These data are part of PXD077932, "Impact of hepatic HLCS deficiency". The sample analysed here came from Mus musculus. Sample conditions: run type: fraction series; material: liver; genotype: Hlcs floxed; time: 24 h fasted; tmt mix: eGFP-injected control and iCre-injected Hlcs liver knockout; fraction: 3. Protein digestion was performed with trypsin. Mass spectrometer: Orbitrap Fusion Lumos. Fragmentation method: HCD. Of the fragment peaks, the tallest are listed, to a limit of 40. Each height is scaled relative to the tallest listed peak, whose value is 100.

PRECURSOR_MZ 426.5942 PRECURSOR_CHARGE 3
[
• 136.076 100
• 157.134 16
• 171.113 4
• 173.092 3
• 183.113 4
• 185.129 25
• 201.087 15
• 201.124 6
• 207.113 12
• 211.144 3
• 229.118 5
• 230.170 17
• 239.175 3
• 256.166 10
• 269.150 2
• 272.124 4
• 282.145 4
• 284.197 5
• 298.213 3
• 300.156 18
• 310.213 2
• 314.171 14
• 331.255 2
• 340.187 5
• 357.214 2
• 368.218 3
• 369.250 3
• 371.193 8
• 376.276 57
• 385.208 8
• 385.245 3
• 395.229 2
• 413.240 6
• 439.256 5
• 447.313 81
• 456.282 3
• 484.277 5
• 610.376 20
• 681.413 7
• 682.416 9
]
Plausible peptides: {"LAEVALAYAK[TMT6plex]": "near certain, 99%"}
Modified residues: a TMT 6/10/11-plex tag on K10
Precursor mass error: +1.1 ppm
Protein: Delta-aminolevulinic acid dehydratase (Alad, P10518)
Species: Mus musculus
Observed mass: 1276.761 Da
Marked peaks: Imm-Y (136.076); a2 (157.134); int. VA (171.113); int. AE-CO (173.092); b2 (185.129); int. AE (201.087); int. EV-CO (201.124); int. EV (229.118); tag ion (230.170); int. ALA (256.166); int. AEV-H2O (282.145); int. VAL (284.197); int. AEV (300.156); b3 (314.171); int. AEVA (371.193); y1 (376.276); a4 (385.245); b4-H2O (395.229); b4 (413.240); y2 (447.313); a5 (456.282); b5 (484.277); y3 (610.376); y4 (681.413)